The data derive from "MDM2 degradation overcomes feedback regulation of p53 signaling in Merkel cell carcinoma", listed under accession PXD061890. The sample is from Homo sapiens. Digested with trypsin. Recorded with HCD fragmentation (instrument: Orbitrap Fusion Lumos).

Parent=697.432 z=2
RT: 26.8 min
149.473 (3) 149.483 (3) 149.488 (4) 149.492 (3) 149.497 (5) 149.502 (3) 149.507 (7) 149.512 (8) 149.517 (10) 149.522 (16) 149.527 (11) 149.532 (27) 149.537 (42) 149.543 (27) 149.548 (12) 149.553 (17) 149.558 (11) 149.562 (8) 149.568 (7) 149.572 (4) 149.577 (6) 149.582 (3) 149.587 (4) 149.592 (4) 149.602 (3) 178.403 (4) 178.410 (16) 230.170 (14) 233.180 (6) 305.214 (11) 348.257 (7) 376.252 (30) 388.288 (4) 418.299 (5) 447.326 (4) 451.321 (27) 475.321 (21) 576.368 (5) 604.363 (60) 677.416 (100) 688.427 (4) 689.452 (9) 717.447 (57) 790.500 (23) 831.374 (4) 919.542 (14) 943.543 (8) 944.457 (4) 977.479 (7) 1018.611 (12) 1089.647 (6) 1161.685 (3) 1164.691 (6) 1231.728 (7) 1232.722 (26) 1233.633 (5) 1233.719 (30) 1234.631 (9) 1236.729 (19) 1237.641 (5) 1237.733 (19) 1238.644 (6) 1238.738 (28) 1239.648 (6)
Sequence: [TMTpro]-AVELPEK[TMTpro], firm
Modified residues: a TMTpro tag on the N-terminus and a TMTpro tag on K7; Formula: C51[13C]14H110N10[15N]4O18; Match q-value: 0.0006; Protein match: Unconventional myosin-IXb (MYO9B, Q13459); Protein positions: 1794-1800; Protein's organism: Homo sapiens; Neutral mass: 1392.849 Da; Residues whose order the peaks leave open: P5-E6
Explained peaks: intact tag (305.214), a1 (348.257), b1 (376.252), a2 (447.326), y1 (451.321), b2 (475.321), a3 (576.368), b3 (604.363), y3 (677.416), p-H2O 2+ (688.427), a4 (689.452), b4 (717.447), y4 (790.500), y5 (919.542), b6 (943.543), y6 (1018.611)